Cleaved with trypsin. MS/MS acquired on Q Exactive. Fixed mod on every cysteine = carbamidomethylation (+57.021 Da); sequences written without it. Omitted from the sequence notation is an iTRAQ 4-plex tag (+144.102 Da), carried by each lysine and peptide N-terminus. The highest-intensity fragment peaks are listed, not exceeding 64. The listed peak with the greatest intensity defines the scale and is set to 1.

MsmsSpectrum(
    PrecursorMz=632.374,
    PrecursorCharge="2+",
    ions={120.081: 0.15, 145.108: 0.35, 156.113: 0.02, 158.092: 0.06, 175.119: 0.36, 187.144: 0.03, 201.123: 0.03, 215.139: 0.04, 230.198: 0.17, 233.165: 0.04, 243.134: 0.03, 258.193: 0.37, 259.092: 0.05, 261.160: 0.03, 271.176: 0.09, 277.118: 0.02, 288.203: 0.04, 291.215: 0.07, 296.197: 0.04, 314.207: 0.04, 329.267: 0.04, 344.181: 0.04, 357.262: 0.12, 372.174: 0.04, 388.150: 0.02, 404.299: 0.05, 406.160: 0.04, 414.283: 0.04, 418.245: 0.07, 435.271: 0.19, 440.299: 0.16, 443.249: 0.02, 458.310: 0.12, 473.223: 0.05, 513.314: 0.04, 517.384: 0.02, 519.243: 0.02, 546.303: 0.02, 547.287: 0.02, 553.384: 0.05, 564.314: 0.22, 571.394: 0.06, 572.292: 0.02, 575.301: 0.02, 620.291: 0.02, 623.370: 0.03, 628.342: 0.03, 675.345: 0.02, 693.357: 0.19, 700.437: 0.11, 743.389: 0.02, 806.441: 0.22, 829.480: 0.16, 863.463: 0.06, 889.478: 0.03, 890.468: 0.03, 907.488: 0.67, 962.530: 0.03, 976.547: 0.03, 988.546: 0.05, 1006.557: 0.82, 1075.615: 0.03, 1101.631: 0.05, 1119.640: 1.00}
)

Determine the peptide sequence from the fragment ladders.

The precursor ion at m/z 632.374 carries charge 2+, so its neutral mass is 1262.733 Da.

y ladder as read from the C-terminus, with water plus a proton (19.018) as the base:
y1 175.119: +156.101 = R
y2 288.203: +113.084 = L/I
y3 435.271: +147.068 = F
y4 564.314: +129.043 = E
y5 693.357: +129.043 = E
y6 806.441: +113.084 = L/I
y7 907.488: +101.047 = T
y8 1006.557: +99.069 = V
The last y ion falls 257.18 short of MH+, which corresponds to L/I with the terminal +144.10

b series | from N-terminus | start H+ (1.007):
b1 258.193: +257.186 = L/I with the terminal +144.10
b2 357.262: +99.069 = V
b3 458.310: +101.048 = T
b4 571.394: +113.084 = L/I
b5 700.437: +129.043 = E
b6 829.480: +129.043 = E
b7 976.547: +147.067 = F
From the last b ion to the whole peptide (MH+, less water): 269.18 = a gap that could be L/I + R

The matching peptide is LVTLEEFLR; 1262.736 Da is its calculated mass. The mass differences alone cannot distinguish L from I.

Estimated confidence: almost certain, 99%
Annotated peaks: immonium F = 120.081; tag ion = 145.108; y1-NH3 = 158.092; y1 = 175.119; internal TL-CO = 187.144; internal VT = 201.123; internal TL = 215.139; a1 = 230.198; internal FL-CO = 233.165; internal LE = 243.134; b1 = 258.193; internal EE = 259.092; internal FL = 261.160; y2-NH3 = 271.176; internal EF = 277.118; y2 = 288.203; internal VTL-H2O = 296.197; internal VTL = 314.207; a2 = 329.267; internal TLE = 344.181; b2 = 357.262; internal LEE = 372.174; internal EEF-H2O = 388.150; internal EEF = 406.160; y3-NH3 = 418.245; y3 = 435.271; b3-H2O = 440.299; internal VTLE = 443.249; b3 = 458.310; internal TLEE = 473.223; internal LEEF = 519.243; y4-H2O = 546.303; y4-NH3 = 547.287; b4-H2O = 553.384; y4 = 564.314; b4 = 571.394; p-H2O++ = 623.370; y5-H2O = 675.345; y5 = 693.357; b5 = 700.437; y6 = 806.441; b6 = 829.480; y7-H2O = 889.478; y7-NH3 = 890.468; y7 = 907.488; b7 = 976.547; y8-H2O = 988.546; y8 = 1006.557